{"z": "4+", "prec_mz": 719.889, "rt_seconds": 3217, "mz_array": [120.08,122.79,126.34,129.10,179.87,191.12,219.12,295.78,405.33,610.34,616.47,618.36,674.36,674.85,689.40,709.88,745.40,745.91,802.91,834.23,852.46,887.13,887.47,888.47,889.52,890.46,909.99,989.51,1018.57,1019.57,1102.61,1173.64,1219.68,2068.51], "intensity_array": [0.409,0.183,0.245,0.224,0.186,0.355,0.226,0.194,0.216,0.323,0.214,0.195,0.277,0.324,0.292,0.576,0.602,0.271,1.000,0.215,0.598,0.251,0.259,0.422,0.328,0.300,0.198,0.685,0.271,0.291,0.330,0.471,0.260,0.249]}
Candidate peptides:
  AFDALRTDVLAVDAAESLETVADKLSR, probability 90%
Modifications: none; Formula: C124H206N34O44; Calculated mass: 2875.4927 Da; Bond coverage: 13 of 26; From protein: CBS domain-containing protein (C3Y92_13845, A0A4P6HMH7); Position in protein: 6-32; Measured neutral mass: 2875.527 Da; Order not fixed by the main ion series: A1-F2, D3-R6, T7-D8, A15-L18, T20-V21, D23-R27
Peak identities: 120.08 (imm. F) | 191.12 (a2+) | 219.12 (b2+) | 618.36 (y5+) | 674.36 (b6+) | 689.40 (y6+) | 709.88 (y13++) | 745.40 (y14++) | 802.91 (y15++) | 852.46 (y16++) | 889.52 (y8+) | 890.46 (b8+) | 989.51 (b9+) | 1018.57 (y9+) | 1102.61 (b10+) | 1173.64 (b11+)

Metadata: Conditions of this sample: material: cells; genotype: wild type; treatment: electron donor: methanol; dose: 20 mM; medium: sulfate basal medium with cobalt and vitamin B12; time: mid-exponential phase. Peptides were generated by digestion with trypsin. Run on Orbitrap Exploris 480, fragmented with HCD.